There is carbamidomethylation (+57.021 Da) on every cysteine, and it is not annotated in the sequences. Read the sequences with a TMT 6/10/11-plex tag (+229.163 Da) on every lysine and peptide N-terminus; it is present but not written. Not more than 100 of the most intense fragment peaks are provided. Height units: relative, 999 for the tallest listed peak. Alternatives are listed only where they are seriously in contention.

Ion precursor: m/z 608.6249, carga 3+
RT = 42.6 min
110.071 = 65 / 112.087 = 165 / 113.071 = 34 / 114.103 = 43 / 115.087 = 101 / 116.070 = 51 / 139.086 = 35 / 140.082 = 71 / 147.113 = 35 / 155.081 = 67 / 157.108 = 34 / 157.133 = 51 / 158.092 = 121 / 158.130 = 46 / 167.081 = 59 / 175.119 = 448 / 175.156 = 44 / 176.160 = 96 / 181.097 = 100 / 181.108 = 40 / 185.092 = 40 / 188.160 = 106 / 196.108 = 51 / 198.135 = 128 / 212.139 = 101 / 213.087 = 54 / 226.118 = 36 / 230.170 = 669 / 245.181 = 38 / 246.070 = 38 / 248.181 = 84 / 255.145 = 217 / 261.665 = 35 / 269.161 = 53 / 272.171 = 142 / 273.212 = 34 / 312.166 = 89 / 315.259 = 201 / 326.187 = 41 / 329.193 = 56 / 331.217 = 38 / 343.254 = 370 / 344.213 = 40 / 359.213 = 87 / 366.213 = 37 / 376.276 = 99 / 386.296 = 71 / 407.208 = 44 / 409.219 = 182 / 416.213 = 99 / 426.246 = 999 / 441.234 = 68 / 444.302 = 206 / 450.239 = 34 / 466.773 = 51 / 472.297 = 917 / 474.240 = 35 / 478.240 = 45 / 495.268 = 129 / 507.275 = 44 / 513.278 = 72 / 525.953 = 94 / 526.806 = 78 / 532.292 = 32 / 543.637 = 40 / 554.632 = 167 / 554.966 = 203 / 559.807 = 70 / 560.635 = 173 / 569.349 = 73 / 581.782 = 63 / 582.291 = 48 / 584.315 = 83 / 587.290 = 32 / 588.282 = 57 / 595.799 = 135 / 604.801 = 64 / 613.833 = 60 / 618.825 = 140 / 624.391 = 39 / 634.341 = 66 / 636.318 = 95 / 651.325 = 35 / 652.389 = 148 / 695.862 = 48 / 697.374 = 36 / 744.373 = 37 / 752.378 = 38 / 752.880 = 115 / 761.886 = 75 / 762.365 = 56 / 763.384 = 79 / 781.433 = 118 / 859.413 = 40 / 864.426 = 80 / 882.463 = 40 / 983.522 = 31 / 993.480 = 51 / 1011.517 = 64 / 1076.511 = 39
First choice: LEPM[Oxidation]ETERS[Phospho]PGPR
Estimated probability: 0.90
Next best: LEPM[Oxidation]ET[Phospho]ERSPGPR [0.10]
PTMs: oxidation on M4 and phosphorylation on S9
Theoretical neutral mass: 1822.8488 Da
Explained intensity: 53%
Bond coverage: 7 of 12
Source protein: Zinc finger protein 263 (ZNF263, O14978)
Species: Homo sapiens
Peaks accounted for (top candidate):
immonium R-NH3	112.09
internal-PG	155.08
y1-H2O+	157.11
y1-NH3+	158.09
y1+	175.12
whole tag	230.17
y2-NH3+	255.15
y2+	272.17
y3-NH3+	312.17
a1+	315.26
y6-H3PO4++	326.19
y3+	329.19
b1+	343.25
y4-NH3+	409.22
y4+	426.25
y8-H3PO4++	441.23
a2+	444.30
b2+	472.30
y5-H3PO4+	495.27
b3+	569.35
precursor-CH4SO+++	587.29
b4-CH4SO+	652.39
b5-CH4SO+	781.43
b7-CH4SO+	1011.52

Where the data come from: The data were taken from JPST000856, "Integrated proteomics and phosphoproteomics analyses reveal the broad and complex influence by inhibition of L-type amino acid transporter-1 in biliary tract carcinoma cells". The sample material stems from Homo sapiens. Experimental condition: strain: KKU-100; material: biliary tract cancer cells; extract: IMAC phosphopeptide enrichment. The enzyme used for digestion was trypsin. Spectrometer: Q Exactive.